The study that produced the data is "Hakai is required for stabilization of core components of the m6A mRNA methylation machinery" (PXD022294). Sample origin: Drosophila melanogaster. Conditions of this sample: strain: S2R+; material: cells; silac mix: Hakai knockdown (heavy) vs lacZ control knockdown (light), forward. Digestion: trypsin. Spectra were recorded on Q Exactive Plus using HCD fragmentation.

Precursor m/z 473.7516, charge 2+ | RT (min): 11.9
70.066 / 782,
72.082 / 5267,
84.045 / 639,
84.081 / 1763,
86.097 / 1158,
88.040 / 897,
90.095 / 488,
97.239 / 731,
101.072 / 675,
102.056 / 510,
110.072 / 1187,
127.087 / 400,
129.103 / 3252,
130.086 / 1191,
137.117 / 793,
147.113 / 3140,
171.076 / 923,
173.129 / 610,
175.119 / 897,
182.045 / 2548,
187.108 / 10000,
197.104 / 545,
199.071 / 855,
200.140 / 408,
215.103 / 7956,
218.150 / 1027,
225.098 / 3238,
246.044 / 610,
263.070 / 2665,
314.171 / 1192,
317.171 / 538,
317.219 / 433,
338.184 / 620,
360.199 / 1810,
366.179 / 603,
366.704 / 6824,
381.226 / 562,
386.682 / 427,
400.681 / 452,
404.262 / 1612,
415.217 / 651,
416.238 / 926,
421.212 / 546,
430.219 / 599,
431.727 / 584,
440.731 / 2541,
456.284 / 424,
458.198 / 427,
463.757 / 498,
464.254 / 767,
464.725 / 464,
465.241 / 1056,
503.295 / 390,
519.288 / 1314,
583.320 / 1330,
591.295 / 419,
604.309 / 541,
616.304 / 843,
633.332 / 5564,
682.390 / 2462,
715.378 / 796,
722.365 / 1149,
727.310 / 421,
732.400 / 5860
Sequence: DVVNDTRK (very strong, 99%)
PTMs: none
Monoisotopic mass: 945.4880 Da
Mass error: +0.7 ppm
Intensity explained: 60%
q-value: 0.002
Protein match: LD33793p (Dmel\CG8379, Q7KSU3)
Position in protein: 650-657
Taxon: Drosophila melanogaster
Residues the ladder does not order: T6-R7
Assignments: Imm-V = 72.082, Imm-K-NH3 = 84.081, a1 = 88.040, y1-H2O = 129.103, y1-NH3 = 130.086, y1 = 147.113, a2 = 187.108, b2 = 215.103, b3 = 314.171, y5 2+ = 317.171, y6 2+ = 366.704, y3 = 404.262, y7 2+ = 416.238, precursor-NH3 2+ = 465.241, y4 = 519.288, y5-NH3 = 616.304, y5 = 633.332, y6-NH3 = 715.378, y6 = 732.400
Probable second peptide in the scan: DM[Oxidation]VEHVAK (2+), giving y2 = 218.150, b2 = 263.070, y3 = 317.219, y5 = 583.320, y6 = 682.390, b6 = 727.310